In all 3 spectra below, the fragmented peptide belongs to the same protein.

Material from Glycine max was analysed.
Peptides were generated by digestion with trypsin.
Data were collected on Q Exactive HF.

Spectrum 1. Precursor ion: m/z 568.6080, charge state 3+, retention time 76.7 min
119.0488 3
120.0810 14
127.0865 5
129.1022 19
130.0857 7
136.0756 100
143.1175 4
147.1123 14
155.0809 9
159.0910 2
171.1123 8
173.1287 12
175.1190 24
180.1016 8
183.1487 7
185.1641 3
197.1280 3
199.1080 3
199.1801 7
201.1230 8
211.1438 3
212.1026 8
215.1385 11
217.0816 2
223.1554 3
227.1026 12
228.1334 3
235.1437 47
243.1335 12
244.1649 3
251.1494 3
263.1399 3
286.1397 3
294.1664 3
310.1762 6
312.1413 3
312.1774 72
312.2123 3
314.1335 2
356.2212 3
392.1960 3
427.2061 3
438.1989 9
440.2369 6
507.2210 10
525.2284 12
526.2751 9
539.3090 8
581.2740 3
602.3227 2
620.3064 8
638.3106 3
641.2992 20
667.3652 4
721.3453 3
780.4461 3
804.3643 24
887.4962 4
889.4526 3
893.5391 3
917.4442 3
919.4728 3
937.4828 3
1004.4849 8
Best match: YVPGGPESIYDVDHR
Conf.: 0.99
Runners-up: none in contention
Ion assignments:
mz,ion
136.0756,immonium Y
312.1774,y2
235.1437,a2
804.3643,y6
175.1190,y1
641.2992,y5
173.1287,int. SI-CO
227.1026,int. PE
525.2284,int. PGGPES
438.1989,int. PGGPE
526.2751,y4
155.0809,int. PG
1004.4849,y8
201.1230,int. SI
212.1026,int. PGG
127.0865,int. PG-CO
427.2061,y3
917.4442,y7
263.1399,b2
721.3453,y13++
294.1664,y2-H2O
199.1080,int. PE-CO
197.1280,int. VP
217.0816,int. ES
314.1335,int. PES

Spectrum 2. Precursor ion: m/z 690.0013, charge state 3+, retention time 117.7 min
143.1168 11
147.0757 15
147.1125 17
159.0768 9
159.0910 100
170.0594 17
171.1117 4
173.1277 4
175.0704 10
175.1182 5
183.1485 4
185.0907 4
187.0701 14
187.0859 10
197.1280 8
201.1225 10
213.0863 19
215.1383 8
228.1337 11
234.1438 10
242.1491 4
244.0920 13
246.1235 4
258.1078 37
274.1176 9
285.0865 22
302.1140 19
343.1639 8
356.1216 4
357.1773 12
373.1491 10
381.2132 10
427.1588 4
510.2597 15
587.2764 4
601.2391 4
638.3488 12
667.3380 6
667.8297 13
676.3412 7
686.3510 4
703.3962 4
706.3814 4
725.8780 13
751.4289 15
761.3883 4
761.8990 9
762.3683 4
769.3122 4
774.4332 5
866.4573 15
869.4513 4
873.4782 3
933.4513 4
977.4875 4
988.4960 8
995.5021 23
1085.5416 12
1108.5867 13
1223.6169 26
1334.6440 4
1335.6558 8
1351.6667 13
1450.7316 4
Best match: SSWDAAVQDIEDLKEFSK
Conf.: 0.99
Runners-up: none in contention
Ion assignments:
mz,ion
159.0910,immonium W
258.1078,int. DAA
1223.6169,y10
995.5021,y8
302.1140,int. WD
147.1125,y1
866.4573,y7
751.4289,y6
510.2597,y4
147.0757,a2
187.0701,int. DA
725.8780,y12++
667.8297,y11-NH3++
1351.6667,y11
244.0920,int. QD
1108.5867,y9
357.1773,int. QDI
638.3488,y5
143.1168,int. AV-CO
228.1337,int. VQ
234.1438,y2
373.1491,int. WDA
175.0704,b2
381.2132,y3
274.1176,int. SW
159.0768,int. DA-CO
676.3412,y11++
667.3380,y11-H2O++
1334.6440,y11-NH3
242.1491,int. AAV
1450.7316,y12
761.3883,y13++
171.1117,int. AV
246.1235,int. SW-CO
977.4875,y8-H2O

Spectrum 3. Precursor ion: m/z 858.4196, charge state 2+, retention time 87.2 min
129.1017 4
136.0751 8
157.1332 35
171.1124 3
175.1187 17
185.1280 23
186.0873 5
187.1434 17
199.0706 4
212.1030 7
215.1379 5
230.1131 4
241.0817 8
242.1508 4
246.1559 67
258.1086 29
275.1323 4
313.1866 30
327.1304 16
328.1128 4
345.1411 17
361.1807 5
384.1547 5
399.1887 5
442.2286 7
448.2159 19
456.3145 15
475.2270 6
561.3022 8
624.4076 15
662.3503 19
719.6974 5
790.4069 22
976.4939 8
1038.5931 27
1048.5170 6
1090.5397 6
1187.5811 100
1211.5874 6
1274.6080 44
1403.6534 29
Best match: AIQESPNWQTLSDAR
Conf.: 0.99
Runners-up: none in contention
Ion assignments:
mz,ion
1187.5811,y10
246.1559,y2
1274.6080,y11
157.1332,a2
313.1866,b3
258.1086,int. QE
1403.6534,y12
185.1280,b2
790.4069,y7
662.3503,y6
448.2159,y4
187.1434,int. TL-CO
345.1411,int. QES
175.1187,y1
327.1304,int. QES-H2O
561.3022,y5
976.4939,y8
442.2286,b4
212.1030,int. PN
1090.5397,y9
361.1807,y3
215.1379,int. TL
242.1508,int. IQ
230.1131,int. QT

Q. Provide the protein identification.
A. oligopeptidase A (LOC100776634, I1J4X9).

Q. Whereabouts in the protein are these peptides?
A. AIQESPNWQTLSDAR (203-217), SSWDAAVQDIEDLKEFSK (396-413), YVPGGPESIYDVDHR (664-678).

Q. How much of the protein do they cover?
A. 48 of 787 residues; coverage 6%.